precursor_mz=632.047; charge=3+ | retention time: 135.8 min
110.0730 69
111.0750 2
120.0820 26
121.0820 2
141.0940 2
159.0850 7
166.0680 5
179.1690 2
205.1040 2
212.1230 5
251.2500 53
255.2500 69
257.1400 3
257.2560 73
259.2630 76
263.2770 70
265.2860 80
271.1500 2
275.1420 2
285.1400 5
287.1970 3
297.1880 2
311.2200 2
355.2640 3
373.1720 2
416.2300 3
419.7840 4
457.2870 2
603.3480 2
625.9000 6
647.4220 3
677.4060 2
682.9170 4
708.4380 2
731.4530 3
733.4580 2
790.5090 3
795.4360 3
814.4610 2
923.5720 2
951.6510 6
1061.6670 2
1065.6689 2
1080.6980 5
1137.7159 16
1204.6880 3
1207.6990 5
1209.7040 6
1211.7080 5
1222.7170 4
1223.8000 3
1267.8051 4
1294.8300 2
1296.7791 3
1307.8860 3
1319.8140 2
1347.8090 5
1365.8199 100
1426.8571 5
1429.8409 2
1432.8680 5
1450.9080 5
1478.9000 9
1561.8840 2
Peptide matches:
#1 [TMTpro]-TK[TMTpro]IEGLDIHFI, almost certain
PTMs: a TMTpro tag on the N-terminus and a TMTpro tag on K2 | Chemical formula: C76[13C]14H146N16[15N]4O23 | Calculated mass: 1893.1221 Da | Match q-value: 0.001 | Neutral mass: 1893.119 Da
Peak annotations: imm. H 110.0730, imm. H 13C 111.0750, imm. F 120.0820, y3 416.2300, b2^2+ 419.7840, b6^2+ 625.9000, b8-NH3^2+ 731.4530, y7 814.4610, b3 951.6510, b4 1080.6980, b5 1137.7159, b7-H2O 1347.8090, b7 1365.8199, a8 1450.9080, b8 1478.9000

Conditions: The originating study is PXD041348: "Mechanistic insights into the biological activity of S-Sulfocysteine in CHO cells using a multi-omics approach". Species: Cricetulus griseus. Sample conditions: run type: fraction series; strain: CHO-K1 GS; material: cells; extract: tryptic peptides, high pH reversed-phase fraction; fraction: fraction 3. Digestion of the proteins employed trypsin. Run on timsTOF Pro.